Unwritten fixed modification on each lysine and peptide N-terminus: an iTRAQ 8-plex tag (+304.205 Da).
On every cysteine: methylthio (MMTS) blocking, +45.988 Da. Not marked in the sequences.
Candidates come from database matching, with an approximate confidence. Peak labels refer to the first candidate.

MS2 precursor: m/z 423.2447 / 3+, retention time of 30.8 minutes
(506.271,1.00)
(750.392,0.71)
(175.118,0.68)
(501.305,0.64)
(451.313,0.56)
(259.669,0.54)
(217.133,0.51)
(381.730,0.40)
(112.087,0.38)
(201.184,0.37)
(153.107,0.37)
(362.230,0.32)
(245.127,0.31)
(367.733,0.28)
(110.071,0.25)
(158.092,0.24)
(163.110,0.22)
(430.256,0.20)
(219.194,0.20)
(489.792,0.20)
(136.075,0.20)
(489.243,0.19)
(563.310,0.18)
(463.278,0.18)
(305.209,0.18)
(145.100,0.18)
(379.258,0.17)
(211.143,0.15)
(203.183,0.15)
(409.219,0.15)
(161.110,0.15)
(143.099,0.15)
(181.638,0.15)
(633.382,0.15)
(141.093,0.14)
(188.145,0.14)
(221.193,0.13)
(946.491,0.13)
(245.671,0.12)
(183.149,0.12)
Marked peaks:
mz,ion
175.118,y1 +R
409.219,y3 +FS
506.271,y4 +P
750.392,y6 +PF
362.230,b1 +G
259.669,b2(2+) +R
381.730,b4(2+) +PF
430.256,b5(2+) +P
158.092,y1-NH3
245.127,y2-NH3
489.243,y4-NH3
501.305,b2-NH3
112.087,Imm-R-NH3
305.209,tag ion
Assignment: GRPFPFSR (confidence 0.99)
Elemental formula: C52[13C]7H90N17[15N]O13; Calculated monoisotopic mass: 1266.7140 Da; Error: -1.4 ppm; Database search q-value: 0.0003

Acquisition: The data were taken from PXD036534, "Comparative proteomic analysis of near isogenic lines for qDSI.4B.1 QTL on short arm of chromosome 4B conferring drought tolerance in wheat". Organism: Triticum aestivum. Sample details: strain: near-isogenic line pair qDSI.4B.1-8; material: flag leaf; time: 7 days after anthesis; fraction: 8. Digestion: trypsin. Tandem mass spectra were obtained on Q Exactive HF.